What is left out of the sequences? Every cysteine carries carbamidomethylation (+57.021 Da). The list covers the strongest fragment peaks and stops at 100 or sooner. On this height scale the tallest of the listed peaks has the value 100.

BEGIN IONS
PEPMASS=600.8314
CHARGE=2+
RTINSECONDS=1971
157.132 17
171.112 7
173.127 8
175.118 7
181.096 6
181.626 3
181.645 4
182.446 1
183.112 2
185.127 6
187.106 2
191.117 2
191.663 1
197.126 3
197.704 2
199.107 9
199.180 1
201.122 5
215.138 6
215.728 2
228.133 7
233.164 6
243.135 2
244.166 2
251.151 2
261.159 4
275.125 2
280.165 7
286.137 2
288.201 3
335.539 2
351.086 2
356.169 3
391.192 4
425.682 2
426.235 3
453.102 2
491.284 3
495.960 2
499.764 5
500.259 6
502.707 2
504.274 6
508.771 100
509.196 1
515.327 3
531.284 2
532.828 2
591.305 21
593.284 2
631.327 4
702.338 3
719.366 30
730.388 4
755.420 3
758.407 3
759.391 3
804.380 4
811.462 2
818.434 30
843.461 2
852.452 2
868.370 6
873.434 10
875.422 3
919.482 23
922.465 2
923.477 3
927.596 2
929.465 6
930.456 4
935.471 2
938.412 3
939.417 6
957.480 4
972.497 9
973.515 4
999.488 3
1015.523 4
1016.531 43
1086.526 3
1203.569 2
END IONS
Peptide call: ALPTVQSLSER, probability 99%
Modified residues: none
Formula: C51H89N15O18
Error: -2.3 ppm
Intensity explained: 65%
Protein match: V-type proton ATPase subunit H (VMA13, P41807)
Position in protein: 318-328
Organism: Saccharomyces cerevisiae
Neutral mass: 1199.648 Da
Termini: one end was not made by the enzyme
Residues the ladder does not order: A1-L2, S9-E10
Annotation:
y1 175.118
y3 391.192
y4 504.274
y5 591.305
y6 719.366
y7 818.434
y8 919.482
y9 1016.531
y9(2+) 508.771
b2 185.127
y6-17 702.338
y9-18(2+) 499.764
y9-17(2+) 500.259
a2 157.132
PT-28 internal 171.112
TV-28 internal 173.127
PT-18 internal 181.096
TV-18 internal 183.112
PT internal 199.107
TV internal 201.122
VQ internal 228.133
PTVQ internal 426.235

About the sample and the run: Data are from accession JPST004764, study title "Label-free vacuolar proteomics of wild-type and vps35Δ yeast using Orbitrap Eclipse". This sample is of Saccharomyces cerevisiae origin. Recorded for this sample: strain: BY4741; material: isolated vacuoles; genotype: vps35 deletion; time: stationary phase. Peptides were generated by digestion with trypsin. Instrument = Orbitrap Eclipse; fragmentation = HCD.